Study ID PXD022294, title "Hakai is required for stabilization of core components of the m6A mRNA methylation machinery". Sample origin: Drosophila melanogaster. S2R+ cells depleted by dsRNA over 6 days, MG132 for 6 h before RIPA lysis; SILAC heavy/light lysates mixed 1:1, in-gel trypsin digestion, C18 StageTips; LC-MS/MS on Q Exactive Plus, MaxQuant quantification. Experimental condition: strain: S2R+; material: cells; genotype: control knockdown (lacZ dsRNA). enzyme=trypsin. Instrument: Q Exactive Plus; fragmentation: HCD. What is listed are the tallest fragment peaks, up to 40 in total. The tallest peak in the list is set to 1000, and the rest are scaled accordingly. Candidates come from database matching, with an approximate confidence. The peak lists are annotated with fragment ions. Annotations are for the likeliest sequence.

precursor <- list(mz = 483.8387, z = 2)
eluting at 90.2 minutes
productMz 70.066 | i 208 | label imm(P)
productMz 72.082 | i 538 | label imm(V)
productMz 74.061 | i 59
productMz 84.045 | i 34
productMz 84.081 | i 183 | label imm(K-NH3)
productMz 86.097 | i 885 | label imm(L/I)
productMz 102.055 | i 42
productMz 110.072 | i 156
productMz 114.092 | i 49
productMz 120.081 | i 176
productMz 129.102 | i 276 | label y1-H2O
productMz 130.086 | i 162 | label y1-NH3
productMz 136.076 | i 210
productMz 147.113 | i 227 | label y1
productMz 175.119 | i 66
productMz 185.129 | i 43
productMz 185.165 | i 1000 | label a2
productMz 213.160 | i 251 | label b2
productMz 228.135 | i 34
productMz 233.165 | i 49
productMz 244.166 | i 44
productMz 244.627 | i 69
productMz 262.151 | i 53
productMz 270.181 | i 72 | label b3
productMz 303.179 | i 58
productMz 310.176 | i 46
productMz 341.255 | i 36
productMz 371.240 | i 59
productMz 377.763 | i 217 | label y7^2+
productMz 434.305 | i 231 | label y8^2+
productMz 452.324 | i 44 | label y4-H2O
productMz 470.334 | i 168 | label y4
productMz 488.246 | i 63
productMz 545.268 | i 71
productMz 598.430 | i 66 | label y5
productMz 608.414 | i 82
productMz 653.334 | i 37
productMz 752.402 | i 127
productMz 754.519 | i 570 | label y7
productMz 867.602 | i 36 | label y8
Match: VIGVKPLIK - high, 99%
Formula: C47H87N11O10
Calculated mass: 965.6637 Da
Precursor error: -0.9 ppm
Matched intensity: 76%
Bonds covered: 6 of 8
Observed mass: 965.663 Da